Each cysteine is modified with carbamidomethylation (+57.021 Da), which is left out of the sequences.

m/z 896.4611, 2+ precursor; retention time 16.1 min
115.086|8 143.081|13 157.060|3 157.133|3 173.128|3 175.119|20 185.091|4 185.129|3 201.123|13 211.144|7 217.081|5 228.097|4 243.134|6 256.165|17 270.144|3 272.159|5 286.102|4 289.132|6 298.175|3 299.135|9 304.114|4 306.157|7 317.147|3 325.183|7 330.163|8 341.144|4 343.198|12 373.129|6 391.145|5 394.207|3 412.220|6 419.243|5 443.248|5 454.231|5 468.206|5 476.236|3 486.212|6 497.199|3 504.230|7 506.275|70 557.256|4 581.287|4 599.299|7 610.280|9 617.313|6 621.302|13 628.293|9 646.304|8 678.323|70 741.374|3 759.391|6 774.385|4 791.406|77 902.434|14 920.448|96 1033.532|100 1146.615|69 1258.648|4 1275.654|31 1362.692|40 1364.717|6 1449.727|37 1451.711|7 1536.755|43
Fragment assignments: 175.12 = y1, 306.16 = y2, 419.24 = y3, 506.28 = y4, 621.30 = y5, 678.32 = y6, 791.41 = y7, 920.45 = y8, 1033.53 = y9, 1146.62 = y10, 1275.65 = y11, 1362.69 = y12, 1449.73 = y13, 1536.76 = y14, 143.08 = b2, 256.17 = b3, 343.20 = b4, 646.30 = b7, 759.39 = b8, 289.13 = y2-NH3, 774.39 = y7-NH3, 902.43 = y8-H2O, 325.18 = b4-H2O, 412.22 = b5-H2O, 628.29 = b7-H2O, 741.37 = b8-H2O, 115.09 = a2, 157.13 = int(AL-CO), 173.13 = int(LS-CO), 185.13 = int(AL), 201.12 = int(LS), 217.08 = int(SE), 243.13 = int(EL), 272.16 = int(ALS), 286.10 = int(SSE-H2O), 304.11 = int(SSE), 330.16 = int(SEL), 391.15 = int(SSSE), 443.25 = int(SELL)
Peptide: AALSSSELLELGDSLMR
Estimated probability: 0.99
PTMs: none | Chemical formula: C75H130N20O28S | Monoisotopic mass: 1790.9084 Da | Mass error: -0.4 ppm | Share of listed intensity explained: 87% | Backbone bonds with an ion: 15 of 16 | Observed mass: 1790.908 Da

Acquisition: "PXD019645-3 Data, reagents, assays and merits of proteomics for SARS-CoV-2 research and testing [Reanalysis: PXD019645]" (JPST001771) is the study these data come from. Conditions of this sample: material: cells. The peptides result from digestion with trypsin. MS used: Orbitrap Fusion Lumos.